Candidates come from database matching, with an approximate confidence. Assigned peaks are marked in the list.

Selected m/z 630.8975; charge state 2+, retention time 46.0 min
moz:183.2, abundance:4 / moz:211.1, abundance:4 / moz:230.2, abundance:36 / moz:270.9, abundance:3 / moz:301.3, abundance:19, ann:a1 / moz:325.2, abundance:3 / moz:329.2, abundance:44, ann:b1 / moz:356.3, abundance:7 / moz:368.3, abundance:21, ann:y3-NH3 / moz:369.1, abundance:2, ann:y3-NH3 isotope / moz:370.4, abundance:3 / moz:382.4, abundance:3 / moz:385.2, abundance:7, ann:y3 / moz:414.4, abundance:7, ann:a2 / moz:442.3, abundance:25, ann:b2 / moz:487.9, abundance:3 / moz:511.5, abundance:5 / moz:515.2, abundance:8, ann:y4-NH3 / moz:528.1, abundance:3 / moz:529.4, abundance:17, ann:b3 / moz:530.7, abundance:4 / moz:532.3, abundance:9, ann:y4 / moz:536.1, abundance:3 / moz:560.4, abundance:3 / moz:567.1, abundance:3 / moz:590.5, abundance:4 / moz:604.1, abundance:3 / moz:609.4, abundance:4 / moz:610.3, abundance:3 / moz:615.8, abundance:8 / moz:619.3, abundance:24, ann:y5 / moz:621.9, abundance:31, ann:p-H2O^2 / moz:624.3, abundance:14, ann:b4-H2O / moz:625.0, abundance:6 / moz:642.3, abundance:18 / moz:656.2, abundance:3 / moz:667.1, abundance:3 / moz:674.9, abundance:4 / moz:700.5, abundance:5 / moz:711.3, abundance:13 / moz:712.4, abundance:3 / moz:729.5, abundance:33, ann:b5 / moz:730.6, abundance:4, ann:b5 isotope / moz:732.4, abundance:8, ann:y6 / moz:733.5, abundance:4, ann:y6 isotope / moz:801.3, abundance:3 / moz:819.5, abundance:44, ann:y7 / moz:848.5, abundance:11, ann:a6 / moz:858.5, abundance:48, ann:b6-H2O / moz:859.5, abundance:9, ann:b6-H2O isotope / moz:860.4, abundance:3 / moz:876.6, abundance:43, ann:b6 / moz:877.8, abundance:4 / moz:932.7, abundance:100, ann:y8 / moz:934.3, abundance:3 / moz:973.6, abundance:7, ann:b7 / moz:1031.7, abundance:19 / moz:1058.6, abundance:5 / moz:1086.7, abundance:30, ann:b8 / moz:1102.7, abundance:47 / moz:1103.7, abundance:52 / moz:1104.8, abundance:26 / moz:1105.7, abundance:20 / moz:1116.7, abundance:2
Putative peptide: (tmt)-VLSLSFPIR [confident, 99%]
Mods: a TMT 6/10/11-plex tag on the N-terminus
Formula: C57[13C]4H102N13[15N]O14
Backbone bonds with an ion: 8 of 8
Measured neutral mass: 1259.780 Da
Order taken from the database: none

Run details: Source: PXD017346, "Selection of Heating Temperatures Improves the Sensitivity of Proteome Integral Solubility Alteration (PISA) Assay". The sample analysed here came from Homo sapiens. Sample details: material: cell line lysate. Digest: trypsin. Spectra from Orbitrap Fusion, fragmentation method CID. Fragment m/z values are accurate only to about 0.5.